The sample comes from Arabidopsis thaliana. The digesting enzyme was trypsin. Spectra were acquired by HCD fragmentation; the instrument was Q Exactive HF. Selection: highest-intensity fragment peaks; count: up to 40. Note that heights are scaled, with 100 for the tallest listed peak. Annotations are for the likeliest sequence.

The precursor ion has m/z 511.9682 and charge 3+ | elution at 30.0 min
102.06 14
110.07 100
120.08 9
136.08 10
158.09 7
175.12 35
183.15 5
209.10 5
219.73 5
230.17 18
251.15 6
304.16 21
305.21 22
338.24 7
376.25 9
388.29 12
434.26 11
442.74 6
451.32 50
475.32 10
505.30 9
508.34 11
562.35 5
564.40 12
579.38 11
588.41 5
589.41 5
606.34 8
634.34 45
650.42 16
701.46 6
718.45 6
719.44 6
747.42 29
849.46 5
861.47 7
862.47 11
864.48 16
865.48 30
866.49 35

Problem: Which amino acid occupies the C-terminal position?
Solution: K = lysine.

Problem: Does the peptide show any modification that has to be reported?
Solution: Yes, the peptide bears a TMTpro tag on the N-terminus and a TMTpro tag on K8.

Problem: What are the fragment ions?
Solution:
y1: 451.32
y2: 579.38
y3: 650.42
b1: 434.26
b2: 505.30
b3: 634.34
b4: 747.42
b5++: 442.74
y2-NH3: 562.35
a3: 606.34
int(HA): 209.10
int(LH): 251.15
imm(E): 102.06
imm(H): 110.07
cleaved tag: 305.21

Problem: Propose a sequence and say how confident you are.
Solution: (tmtpro)-EAELHAQK(tmtpro) (99%)

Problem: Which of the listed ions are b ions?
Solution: b1, b2, b3, b4 and b5.

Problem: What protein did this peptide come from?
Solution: Heat shock 70 kDa protein 10, mitochondrial (HSP70-10, Q9LDZ0), residues 567 to 574 (not unique: other genes encoding it, 3).